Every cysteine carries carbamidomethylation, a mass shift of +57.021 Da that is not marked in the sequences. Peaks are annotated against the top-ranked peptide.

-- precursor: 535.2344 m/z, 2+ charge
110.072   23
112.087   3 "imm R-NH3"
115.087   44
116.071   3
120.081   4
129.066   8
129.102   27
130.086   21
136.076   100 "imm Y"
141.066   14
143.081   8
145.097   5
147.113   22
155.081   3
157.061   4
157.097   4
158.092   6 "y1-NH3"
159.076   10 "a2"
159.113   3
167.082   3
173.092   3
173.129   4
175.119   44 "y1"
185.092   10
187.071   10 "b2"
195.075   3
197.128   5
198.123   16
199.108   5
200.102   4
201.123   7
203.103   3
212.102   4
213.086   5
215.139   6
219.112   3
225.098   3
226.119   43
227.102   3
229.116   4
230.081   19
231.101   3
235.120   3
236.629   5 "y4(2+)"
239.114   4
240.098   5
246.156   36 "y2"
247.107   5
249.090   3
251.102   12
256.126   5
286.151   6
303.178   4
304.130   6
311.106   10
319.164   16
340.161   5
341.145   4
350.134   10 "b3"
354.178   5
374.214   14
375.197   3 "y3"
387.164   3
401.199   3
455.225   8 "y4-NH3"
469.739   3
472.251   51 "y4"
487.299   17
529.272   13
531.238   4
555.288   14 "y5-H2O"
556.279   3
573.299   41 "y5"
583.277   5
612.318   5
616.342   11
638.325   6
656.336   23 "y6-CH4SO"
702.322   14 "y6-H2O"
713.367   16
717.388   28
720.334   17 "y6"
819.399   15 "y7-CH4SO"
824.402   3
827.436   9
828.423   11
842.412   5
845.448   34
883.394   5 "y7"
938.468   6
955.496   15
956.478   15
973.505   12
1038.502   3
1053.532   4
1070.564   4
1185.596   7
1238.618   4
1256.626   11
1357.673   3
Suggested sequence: ADYM(ox)TPEAR [confident, 99%]
Monoisotopic mass: 1068.4546 Da; Mass error: -0.3 ppm; Matched intensity: 37%; Bonds covered: 7 of 8; Neutral mass: 1068.454 Da; Stretches of unproven order: A1-D2

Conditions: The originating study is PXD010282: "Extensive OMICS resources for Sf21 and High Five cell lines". Species listed for the study: Spodoptera frugiperda and Trichoplusia ni. Sample details: strain: Sf21; material: cells; extract: tryptic peptides, high pH reversed-phase prefractionated; method: MaxQuant Andromeda peak list, HCD FTMS. The protease used was trypsin. The peak lists were processed by MaxQuant, which moves fragments of known charge to their 1+ m/z.